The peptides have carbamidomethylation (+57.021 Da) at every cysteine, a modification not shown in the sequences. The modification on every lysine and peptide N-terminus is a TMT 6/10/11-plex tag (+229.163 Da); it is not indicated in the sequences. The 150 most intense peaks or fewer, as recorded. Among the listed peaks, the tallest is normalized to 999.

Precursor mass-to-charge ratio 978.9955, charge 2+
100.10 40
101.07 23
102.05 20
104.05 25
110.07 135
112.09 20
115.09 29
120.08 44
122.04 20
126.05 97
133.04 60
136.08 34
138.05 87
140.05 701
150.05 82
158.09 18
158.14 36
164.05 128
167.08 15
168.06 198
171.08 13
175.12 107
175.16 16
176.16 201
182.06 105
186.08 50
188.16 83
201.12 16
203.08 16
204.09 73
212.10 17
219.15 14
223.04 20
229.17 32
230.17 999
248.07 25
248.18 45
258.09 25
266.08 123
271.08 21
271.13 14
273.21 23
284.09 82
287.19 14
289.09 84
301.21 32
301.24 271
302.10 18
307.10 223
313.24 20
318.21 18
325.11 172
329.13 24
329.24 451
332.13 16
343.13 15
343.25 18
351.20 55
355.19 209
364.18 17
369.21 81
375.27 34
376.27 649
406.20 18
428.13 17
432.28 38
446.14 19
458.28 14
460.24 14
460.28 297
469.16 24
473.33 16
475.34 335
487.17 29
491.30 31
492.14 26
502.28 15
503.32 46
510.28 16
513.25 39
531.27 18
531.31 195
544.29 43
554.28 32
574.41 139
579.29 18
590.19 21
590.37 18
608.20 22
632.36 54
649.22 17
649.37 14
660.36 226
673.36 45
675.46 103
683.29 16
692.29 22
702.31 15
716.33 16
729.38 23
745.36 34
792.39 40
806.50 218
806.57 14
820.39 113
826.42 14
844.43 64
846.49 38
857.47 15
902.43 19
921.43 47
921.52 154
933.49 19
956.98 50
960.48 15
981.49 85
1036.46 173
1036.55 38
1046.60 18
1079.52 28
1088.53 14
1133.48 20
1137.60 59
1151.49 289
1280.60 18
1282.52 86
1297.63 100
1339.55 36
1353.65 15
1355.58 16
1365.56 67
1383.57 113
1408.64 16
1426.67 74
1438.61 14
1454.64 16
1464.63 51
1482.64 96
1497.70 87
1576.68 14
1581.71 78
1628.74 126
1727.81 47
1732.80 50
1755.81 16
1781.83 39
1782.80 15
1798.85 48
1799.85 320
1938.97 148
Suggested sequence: VMAECTDDMTVVK
Reliability: 0.99
PTMs: only the fixed ones | Elemental formula: C76[13C]8H143N17[15N]2O27S3 | Precursor mass error: -0.4 ppm | Intensity explained: 52% | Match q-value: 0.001 | Source protein: Aldehyde dehydrogenase domain-containing protein (NEMVEDRAFT_v1g192075, A7SPJ4) | Position in protein: 348-360 | Species: Nematostella vectensis | Termini: one end was not made by the enzyme | Order not shown by the fragments: none
Peak assignments: 230.17 [tag ion]; 376.27 [y1]; 329.24 [b1]; 475.34 [y2]; 460.28 [b2]; 1151.49 [b8]; 301.24 [a1]; 660.36 [b4]; 806.50 [y5]; 531.31 [b3]; 1036.46 [b7]; 921.52 [y6]; 574.41 [y3]; 1628.74 [y12]; 1383.57 [b10]; 820.39 [b5]; 675.46 [y4]; 1297.63 [y9]; 1482.64 [b11]; 1497.70 [y11]; 1282.52 [b9]; 1581.71 [b12]; 1426.67 [y10]; 1365.56 [b10-H2O]; 133.04 [Imm-C(cam)]; 1137.60 [y8]; 632.36 [a4]; 1464.63 [b11-H2O]; 921.43 [b6]; 503.32 [a3]; 792.39 [a5]; 1036.55 [y7]; 432.28 [a2]; 492.14 [CTDD internal]; 104.05 [Imm-M]; 1133.48 [b8-H2O]; 102.05 [Imm-E]; 1280.60 [y9-NH3]; 201.12 [TV internal]; 1454.64 [a11]; 332.13 [MAE internal]; 1355.58 [a10]; 203.08 [MA internal]

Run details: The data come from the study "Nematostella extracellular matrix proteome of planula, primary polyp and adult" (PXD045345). Sample species: Nematostella vectensis. Recorded for this sample: material: decellularized mesoglea (extracellular matrix). Digestion was done with trypsin. The instrument used was Q Exactive.